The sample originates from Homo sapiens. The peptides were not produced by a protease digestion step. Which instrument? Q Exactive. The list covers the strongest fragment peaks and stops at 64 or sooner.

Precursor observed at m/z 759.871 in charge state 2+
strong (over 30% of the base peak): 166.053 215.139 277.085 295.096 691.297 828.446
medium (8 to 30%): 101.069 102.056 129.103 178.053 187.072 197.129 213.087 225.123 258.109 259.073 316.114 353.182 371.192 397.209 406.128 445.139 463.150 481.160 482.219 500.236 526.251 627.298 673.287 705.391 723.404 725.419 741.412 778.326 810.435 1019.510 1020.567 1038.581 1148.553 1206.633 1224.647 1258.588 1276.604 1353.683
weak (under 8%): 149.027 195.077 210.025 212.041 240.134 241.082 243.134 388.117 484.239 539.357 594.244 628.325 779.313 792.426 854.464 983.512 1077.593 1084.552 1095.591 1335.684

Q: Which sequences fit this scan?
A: ELQEKLSPLGEEM[+15.9949], probability 0.99

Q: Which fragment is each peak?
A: 101.069: imm(Q); 102.056: a1; 166.053: y1; 187.072: int. GE; 215.139: a2; 225.123: b2-H2O; 243.134: b2; 258.109: int. QE; 277.085: y2-H2O; 295.096: y2; 316.114: int. GEE; 353.182: b3-H2O; 371.192: b3; 397.209: int. PLGE; 406.128: y3-H2O; 463.150: y4-H2O; 481.160: y4; 482.219: b4-H2O; 500.236: b4; 526.251: int. PLGEE; 594.244: y5; 627.298: y6-CH4SO; 628.325: b5; 673.287: y6-H2O; 691.297: y6; 723.404: b6-H2O; 741.412: b6; 778.326: y7; 810.435: b7-H2O; 828.446: b7; 1019.510: y9; 1020.567: b9-H2O; 1038.581: b9; 1077.593: b10-H2O; 1084.552: y10-CH4SO; 1148.553: y10; 1206.633: b11-H2O; 1224.647: b11; 1258.588: y11-H2O; 1276.604: y11; 1335.684: b12-H2O; 1353.683: b12

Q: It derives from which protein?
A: Apolipoprotein A-I (APOA1, P02647), residues 160 to 172.

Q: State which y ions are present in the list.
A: y1, y2, y4, y5, y6, y7, y9, y10 and y11.